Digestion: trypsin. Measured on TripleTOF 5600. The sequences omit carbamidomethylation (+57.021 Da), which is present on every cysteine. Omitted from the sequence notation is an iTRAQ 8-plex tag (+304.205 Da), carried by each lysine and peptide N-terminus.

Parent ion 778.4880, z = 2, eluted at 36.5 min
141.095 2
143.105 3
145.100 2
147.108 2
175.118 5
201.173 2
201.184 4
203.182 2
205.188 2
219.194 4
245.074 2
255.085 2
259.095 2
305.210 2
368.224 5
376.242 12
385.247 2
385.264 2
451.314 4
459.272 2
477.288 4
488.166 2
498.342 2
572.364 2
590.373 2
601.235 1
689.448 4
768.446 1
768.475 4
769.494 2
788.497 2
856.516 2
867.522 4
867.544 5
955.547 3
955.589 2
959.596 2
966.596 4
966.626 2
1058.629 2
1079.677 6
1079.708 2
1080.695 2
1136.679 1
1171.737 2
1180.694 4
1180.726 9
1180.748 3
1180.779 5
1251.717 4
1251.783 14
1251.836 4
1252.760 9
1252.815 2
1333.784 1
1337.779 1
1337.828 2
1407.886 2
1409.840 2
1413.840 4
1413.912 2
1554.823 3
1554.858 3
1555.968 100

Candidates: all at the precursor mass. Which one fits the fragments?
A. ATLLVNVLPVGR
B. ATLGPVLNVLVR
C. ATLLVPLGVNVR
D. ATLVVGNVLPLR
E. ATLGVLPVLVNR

Answer: D
The matched b and y ions number 6 for A, 6 for B, 6 for C, 12 for D and 6 for E.

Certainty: 0.99
Assigned peaks: {"175.12": "y1", "368.22": "y3-NH3", "477.29": "b2", "498.34": "y4", "572.36": "b3-H2O", "590.37": "b3", "689.45": "b4", "768.48": "y7", "769.49": "p-H2O++", "867.54": "y8", "959.60": "b7", "966.60": "y9", "1079.71": "y10", "1171.74": "b9", "1180.75": "y11", "1251.78": "b10-NH3"}